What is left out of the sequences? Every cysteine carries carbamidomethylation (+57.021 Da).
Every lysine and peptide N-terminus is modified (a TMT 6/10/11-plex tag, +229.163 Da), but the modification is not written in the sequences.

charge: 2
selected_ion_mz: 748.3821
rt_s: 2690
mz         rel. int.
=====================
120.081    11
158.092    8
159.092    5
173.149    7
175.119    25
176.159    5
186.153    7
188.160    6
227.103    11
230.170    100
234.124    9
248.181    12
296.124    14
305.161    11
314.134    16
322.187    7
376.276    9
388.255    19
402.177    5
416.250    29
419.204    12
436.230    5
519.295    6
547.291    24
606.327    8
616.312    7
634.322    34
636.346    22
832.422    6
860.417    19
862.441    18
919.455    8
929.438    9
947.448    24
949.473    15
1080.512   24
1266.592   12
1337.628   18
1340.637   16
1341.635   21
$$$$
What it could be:
#1 WMSPESINFR - 0.99
PTMs: only the fixed ones
Calculated mass: 1494.7492 Da
Matched intensity: 80%
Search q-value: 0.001
Taxon: Rattus norvegicus
Stretches of unproven order: P4-E5
Fragment matches: y1 (175.119), y2 (322.187), y3 (436.230), y5 (636.346), y7 (862.441), y8 (949.473), y9 (1080.512), b1 (416.250), b2 (547.291), b3 (634.322), b5 (860.417), b6 (947.448), y1-NH3 (158.092), y2-NH3 (305.161), y3-NH3 (419.204), b3-H2O (616.312), b6-H2O (929.438), a1 (388.255), a2 (519.295), a3 (606.327), a5 (832.422), a6 (919.455), internal-PE (227.103), internal-SPE-H2O (296.124), internal-SPE (314.134), Imm-F (120.081), Imm-W (159.092), tag ion (230.170)

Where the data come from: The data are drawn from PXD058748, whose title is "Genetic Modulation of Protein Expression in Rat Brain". The analysed material came from Rattus norvegicus. Conditions of this sample: material: whole brain. For digestion, trypsin was used. Recorded with HCD fragmentation (instrument: Orbitrap Fusion).